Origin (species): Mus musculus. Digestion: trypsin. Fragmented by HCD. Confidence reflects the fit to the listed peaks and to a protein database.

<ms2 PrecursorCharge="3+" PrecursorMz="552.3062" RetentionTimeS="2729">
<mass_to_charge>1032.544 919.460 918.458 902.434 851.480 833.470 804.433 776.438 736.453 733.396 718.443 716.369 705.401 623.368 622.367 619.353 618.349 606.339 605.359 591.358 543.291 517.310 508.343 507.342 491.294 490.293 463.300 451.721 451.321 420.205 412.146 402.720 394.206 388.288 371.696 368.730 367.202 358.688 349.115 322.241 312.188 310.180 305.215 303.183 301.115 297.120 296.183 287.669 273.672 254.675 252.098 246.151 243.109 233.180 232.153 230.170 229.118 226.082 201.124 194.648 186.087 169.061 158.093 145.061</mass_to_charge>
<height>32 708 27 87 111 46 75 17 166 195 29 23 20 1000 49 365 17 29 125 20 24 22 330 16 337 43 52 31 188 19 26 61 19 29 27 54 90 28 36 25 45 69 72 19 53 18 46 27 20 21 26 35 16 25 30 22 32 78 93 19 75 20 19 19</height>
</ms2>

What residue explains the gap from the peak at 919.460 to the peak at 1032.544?
Delta = 113.084; match: leucine or isoleucine (L/I) (residue mass 113.084).

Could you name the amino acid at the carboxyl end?
It is lysine (K).

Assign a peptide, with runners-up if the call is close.
[TMTpro]-WQNADLN[Deamidated]GK[TMTpro]
Reliability: very high

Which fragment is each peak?
623.368 (y3); 919.460 (b5); 619.353 (b2); 491.294 (b1); 508.343 (y2); 733.396 (b3); 451.321 (y1); 736.453 (y4); 605.359 (y3-18); 851.480 (y5); 201.124 (DL-28 internal); 902.434 (b5-17); 804.433 (b4); 186.087 (NA internal); 305.215 (tag ion); 368.730 (y4^2); 301.115 (NAD internal); 463.300 (a1); 833.470 (y5-18); 312.188 (y3^2); 1032.544 (b6); 229.118 (DL internal); 606.339 (y3-17); 718.443 (y4-18); 716.369 (b3-17); 254.675 (y2^2); 705.401 (a3); 591.358 (a2); 158.093 (NA-28 internal); 776.438 (a4); 243.109 (QN internal)

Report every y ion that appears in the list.
y1, y2, y3, y4 and y5.

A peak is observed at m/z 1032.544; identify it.
Identity of m/z 1032.544: b6 - the first 6 residues (WQNADL), charge 1+.

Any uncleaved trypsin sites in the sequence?
No missed sites.

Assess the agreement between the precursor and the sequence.
The error is -0.2 ppm relative to the theoretical m/z of 552.3063.